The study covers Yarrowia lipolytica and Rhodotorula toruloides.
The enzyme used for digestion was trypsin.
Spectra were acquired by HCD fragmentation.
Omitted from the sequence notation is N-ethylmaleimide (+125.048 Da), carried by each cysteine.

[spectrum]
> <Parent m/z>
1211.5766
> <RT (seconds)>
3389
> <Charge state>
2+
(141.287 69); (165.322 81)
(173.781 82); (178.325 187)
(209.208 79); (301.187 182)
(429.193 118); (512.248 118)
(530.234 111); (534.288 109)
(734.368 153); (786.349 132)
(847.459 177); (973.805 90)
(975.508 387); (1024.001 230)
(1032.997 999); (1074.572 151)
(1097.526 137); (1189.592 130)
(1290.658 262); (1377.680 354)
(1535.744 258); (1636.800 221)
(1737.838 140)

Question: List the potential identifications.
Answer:
  DLEPTETTGTSTDVGAIEATSAGAK (confidence 0.99)

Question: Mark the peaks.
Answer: y6 534.288; y8 734.368; b7 786.349; y9 847.459; y11 975.508; y22-H2O(2+) 1024.001; y22(2+) 1032.997; y12 1074.572; y23(2+) 1097.526; y13 1189.592; y14 1290.658; y15 1377.680; y17 1535.744; y18 1636.800; y19 1737.838